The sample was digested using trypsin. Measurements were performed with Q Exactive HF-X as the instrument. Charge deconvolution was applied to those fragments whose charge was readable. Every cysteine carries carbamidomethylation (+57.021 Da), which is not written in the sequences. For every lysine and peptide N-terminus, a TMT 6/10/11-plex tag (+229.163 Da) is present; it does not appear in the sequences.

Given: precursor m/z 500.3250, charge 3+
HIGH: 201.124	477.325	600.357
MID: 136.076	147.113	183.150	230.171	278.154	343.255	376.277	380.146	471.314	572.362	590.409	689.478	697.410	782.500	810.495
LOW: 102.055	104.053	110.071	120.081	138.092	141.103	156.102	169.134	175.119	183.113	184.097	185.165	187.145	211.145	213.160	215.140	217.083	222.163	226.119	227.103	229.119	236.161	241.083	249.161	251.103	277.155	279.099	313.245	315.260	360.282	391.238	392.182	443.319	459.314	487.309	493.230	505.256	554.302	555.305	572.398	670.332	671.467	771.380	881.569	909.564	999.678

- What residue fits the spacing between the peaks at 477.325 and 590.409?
  The gap is 113.084, which matches leucine or isoleucine (L/I), residue mass 113.084.

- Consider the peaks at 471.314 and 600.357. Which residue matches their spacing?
  Between the peaks lies a gap of 129.043, matching glutamate (E), for which the residue mass is 129.043.

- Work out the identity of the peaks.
    376.277 y1 +K
  477.325 y2 +T
  590.409 y3 +L
  689.478 y4 +V
  343.255 b1 +L
  471.314 b2 +Q
  600.357 b3 +E
  697.410 b4 +P
  810.495 b5 +I
  909.564 b6 +V
  459.314 y2-H2O
  572.398 y3-H2O
  671.467 y4-H2O
  315.260 a1
  443.319 a2
  572.362 a3
  782.500 a5
  881.569 a6
  183.150 internal-PI-CO
  185.165 internal-IV-CO
  187.145 internal-LT-CO
  211.145 internal-PI
  213.160 internal-IV
  215.140 internal-LT
  227.103 internal-EP
  102.055 Imm-E
  230.171 cleaved tag

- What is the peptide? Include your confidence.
  LQEPIVLTK
Match confidence: confident

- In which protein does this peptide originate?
  Rho GTPase-activating protein 12 (ARHGAP12, Q8IWW6), residues 411 to 419.

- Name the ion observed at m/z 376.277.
  The ion y1 gives the peak at m/z 376.277; it corresponds to the last residue (K), charge 1+.